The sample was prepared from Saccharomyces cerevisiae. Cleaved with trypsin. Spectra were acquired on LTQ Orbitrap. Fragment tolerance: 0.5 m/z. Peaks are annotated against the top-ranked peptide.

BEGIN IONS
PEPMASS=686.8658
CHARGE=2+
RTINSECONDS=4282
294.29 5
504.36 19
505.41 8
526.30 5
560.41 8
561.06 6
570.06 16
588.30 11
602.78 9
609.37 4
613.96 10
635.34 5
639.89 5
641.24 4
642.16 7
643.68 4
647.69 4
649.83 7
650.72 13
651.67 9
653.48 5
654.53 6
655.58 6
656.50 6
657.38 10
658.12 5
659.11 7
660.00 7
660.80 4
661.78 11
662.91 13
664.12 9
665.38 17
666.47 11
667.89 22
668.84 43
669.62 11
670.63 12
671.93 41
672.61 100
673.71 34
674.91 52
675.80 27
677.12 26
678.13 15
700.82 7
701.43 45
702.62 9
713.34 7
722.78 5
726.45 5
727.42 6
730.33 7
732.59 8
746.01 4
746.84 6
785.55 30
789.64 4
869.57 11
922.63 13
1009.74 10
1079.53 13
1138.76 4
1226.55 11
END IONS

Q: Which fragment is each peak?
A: 294.29 = y2 +FK | 504.36 = y4 +PL | 672.61 = y6 +PA | 785.55 = y7 +L | 922.63 = y8 +H | 1009.74 = y9 +S | 1138.76 = y10 +E | 588.30 = b5 | 701.43 = b6 +L | 869.57 = b8 +PA | 1079.53 = b10 +PL | 1226.55 = b11 +F | 613.96 = b11++ | 654.53 = y6-H2O | 560.41 = a5 | 570.06 = y10++ or b5-H2O | 505.41 = y4 isotope | 673.71 = y6 isotope | 702.62 = b6 isotope

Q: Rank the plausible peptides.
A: AYESHLPAPLFK, 0.99

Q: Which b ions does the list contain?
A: b5, b6, b8, b10 and b11.

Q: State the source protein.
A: Ferulic acid decarboxylase 1 (FDC1, Q03034), residues 43 to 54.

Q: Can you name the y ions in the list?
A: y2, y4, y6, y7, y8, y9 and y10.